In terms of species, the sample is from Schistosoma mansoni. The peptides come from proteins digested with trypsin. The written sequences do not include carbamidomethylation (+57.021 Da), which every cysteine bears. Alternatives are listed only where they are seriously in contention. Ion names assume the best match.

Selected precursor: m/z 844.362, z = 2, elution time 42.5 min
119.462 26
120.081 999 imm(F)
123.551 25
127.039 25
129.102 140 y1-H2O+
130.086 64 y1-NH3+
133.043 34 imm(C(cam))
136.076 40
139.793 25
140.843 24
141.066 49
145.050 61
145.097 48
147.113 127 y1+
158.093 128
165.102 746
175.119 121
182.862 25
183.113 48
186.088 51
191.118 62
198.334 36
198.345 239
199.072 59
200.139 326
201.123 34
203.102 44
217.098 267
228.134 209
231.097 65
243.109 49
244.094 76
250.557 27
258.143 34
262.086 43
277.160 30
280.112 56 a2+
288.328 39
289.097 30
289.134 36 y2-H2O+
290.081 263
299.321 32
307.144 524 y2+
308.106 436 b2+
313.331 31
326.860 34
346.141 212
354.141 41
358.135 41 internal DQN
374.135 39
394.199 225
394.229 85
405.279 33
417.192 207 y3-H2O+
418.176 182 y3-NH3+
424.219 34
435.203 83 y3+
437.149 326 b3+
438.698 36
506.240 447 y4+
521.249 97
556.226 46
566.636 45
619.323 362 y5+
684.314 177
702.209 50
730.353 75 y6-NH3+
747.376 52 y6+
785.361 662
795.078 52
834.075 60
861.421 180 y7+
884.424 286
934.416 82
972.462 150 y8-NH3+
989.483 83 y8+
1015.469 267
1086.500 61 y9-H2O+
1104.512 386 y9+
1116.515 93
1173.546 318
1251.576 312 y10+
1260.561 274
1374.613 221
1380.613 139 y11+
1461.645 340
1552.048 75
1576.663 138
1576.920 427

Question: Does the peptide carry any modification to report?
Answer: Nope.

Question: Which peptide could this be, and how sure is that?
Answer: FCEFDQNQLAQCK 0.99

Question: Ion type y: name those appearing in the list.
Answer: y1, y2, y3, y4, y5, y6, y7, y8, y9, y10 and y11.